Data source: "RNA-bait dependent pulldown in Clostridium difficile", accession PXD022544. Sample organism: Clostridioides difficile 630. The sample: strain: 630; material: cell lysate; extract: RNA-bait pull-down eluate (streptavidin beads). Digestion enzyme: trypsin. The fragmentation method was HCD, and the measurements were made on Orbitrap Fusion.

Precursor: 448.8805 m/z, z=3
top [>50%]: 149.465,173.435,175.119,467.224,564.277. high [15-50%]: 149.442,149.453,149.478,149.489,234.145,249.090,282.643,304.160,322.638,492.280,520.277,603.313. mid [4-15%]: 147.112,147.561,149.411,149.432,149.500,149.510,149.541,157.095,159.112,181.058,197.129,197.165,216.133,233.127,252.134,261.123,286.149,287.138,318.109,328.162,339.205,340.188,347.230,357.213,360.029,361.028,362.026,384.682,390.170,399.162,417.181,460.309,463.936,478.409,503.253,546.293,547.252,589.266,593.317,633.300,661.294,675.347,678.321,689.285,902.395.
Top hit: KLDYM[Oxidation]NPYER
Estimated probability: 99%
Modified residues: oxidation on M5 | Precursor mass error: +1.3 ppm | Cleavages seen: 7 of 9 | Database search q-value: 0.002 | Organism: Clostridioides difficile | Residues whose order the peaks leave open: K1-D3
Assignments: {"175.12": "y1", "282.64": "y4^2", "286.15": "y2-H2O", "287.14": "y2-NH3", "304.16": "y2", "339.21": "b3-H2O", "340.19": "b3-NH3", "357.21": "b3", "467.22": "y3", "492.28": "a4", "503.25": "b4-NH3", "520.28": "b4", "547.25": "y4-NH3", "564.28": "y4", "603.31": "b5-CH4SO", "661.29": "y5-NH3", "678.32": "y5"}